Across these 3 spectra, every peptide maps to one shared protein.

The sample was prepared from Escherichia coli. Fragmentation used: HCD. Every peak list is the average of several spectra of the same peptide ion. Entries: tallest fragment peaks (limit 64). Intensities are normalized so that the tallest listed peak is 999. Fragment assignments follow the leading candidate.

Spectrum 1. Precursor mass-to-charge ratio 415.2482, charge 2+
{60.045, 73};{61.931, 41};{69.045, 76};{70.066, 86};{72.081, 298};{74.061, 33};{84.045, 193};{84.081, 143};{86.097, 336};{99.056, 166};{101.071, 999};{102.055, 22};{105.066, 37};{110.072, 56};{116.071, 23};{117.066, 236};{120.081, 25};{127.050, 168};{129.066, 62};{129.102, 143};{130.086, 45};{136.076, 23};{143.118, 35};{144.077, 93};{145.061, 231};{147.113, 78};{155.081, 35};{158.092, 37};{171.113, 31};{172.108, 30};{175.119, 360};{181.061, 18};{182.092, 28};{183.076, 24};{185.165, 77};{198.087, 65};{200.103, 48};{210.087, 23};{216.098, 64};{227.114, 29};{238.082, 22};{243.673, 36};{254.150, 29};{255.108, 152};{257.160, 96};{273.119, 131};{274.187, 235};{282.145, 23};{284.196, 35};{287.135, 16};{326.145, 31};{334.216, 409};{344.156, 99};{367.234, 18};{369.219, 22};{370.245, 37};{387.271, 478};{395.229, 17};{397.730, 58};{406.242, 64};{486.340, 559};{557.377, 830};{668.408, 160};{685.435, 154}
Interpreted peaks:
60.045,imm S
72.081,imm V
84.045,imm Q-NH3
86.097,imm L/I
101.071,imm Q
117.066,a2
127.050,b2-H2O
143.118,internal AV-CO
145.061,b2
158.092,y1-NH3
171.113,internal AV
172.108,internal QA-CO
175.119,y1
198.087,internal SQ-H2O
200.103,internal QA
216.098,internal SQ
243.673,y4++
255.108,b3-H2O
257.160,y2-NH3
273.119,b3
274.187,y2
284.196,internal AVI
287.135,internal SQA
326.145,b4-H2O
344.156,b4
370.245,y3-NH3
387.271,y3
406.242,p-H2O++
486.340,y4
557.377,y5
668.408,y6-NH3
685.435,y6
Suggested sequence: GSQAVIVR - 99%

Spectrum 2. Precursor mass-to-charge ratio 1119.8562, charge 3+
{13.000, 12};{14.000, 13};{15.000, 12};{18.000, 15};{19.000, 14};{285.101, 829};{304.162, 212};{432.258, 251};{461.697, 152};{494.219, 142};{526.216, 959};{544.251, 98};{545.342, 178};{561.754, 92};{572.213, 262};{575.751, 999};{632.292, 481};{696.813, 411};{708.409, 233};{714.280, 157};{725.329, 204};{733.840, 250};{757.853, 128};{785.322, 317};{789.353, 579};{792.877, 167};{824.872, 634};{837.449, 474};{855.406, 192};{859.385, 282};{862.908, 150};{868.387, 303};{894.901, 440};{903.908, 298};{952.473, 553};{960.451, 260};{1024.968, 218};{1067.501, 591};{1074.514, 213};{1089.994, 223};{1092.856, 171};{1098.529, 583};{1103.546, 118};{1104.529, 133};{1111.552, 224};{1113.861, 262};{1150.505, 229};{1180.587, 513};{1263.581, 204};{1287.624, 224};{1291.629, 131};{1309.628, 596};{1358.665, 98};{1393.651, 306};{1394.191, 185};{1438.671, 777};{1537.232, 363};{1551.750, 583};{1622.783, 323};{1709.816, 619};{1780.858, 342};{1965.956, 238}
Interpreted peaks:
285.101,b2
304.162,y2
432.258,y3
461.697,b9++
526.216,b10++
545.342,y4
572.213,b5
575.751,b11++
632.292,b12++
696.813,b13++
708.409,y5
714.280,b7
725.329,b14++
785.322,b8
789.353,b15++
824.872,b16++
837.449,y6
855.406,y14++
859.385,b17-H2O++
868.387,b17++
894.901,b18-H2O++
903.908,b18++
952.473,y7
960.451,b19++
1024.968,b20++
1067.501,y8
1098.529,p-CH4SO+++
1104.529,y19++
1113.861,p-H2O+++
1150.505,b11
1180.587,y9
1263.581,b12
1291.629,y10-H2O
1309.628,y10
1438.671,y11
1537.232,y28++
1551.750,y12
1622.783,y13
1709.816,y14
1780.858,y15
1965.956,y17
Suggested sequence: HM[Oxidation]TADAAAHEVIEGQASALEELDDEYLKER - 99%

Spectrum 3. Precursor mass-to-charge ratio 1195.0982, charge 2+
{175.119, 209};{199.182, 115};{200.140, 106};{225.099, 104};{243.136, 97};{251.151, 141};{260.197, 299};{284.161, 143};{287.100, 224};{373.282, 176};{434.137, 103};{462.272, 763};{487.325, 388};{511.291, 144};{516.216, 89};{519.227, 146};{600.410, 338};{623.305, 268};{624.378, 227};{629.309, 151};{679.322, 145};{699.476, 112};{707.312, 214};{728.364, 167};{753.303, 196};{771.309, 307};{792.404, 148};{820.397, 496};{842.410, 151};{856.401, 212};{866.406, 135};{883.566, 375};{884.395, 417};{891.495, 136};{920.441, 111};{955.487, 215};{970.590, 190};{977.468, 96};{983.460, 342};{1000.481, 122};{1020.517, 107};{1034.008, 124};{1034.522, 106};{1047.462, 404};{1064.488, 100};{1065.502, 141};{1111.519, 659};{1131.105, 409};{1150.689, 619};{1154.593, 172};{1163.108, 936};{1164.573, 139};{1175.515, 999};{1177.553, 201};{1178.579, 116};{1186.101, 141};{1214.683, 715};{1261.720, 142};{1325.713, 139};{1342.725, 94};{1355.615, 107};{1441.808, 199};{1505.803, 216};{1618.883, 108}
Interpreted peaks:
225.099,internal SH
251.151,internal HL
260.197,y2
284.161,internal PSV
287.100,b3
373.282,y3
434.137,b4
487.325,y4
511.291,internal PSVLN
516.216,internal PM[Oxidation]SPS
600.410,y5
624.378,internal PSVLNL
699.476,y6
707.312,b7-CH4SO
753.303,b7-H2O
771.309,b7
820.397,b8-CH4SO
856.401,a8
883.566,y8
884.395,b8
970.590,y9
983.460,b9-CH4SO
1047.462,b9
1065.502,b19++
1111.519,b10-CH4SO
1150.689,y11-CH4SO
1163.108,p-CH4SO++
1175.515,b10
1186.101,p-H2O++
1214.683,y11
1325.713,y12-NH3
1355.615,b12-CH4SO
1441.808,y13-CH4SO
1505.803,y13
1618.883,y14
Suggested sequence: GNDM[Oxidation]ISHLYQPM[Oxidation]SPSVLNLIK - 99%

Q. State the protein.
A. Phosphoenolpyruvate-protein phosphotransferase (ptsI, P08839).

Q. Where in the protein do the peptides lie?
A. HMTADAAAHEVIEGQASALEELDDEYLKER (97-126), GSQAVIVR (325-332), GNDMISHLYQPMSPSVLNLIK (466-486).

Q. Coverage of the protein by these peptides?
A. Coverage: 59 of 575 residues, 10%.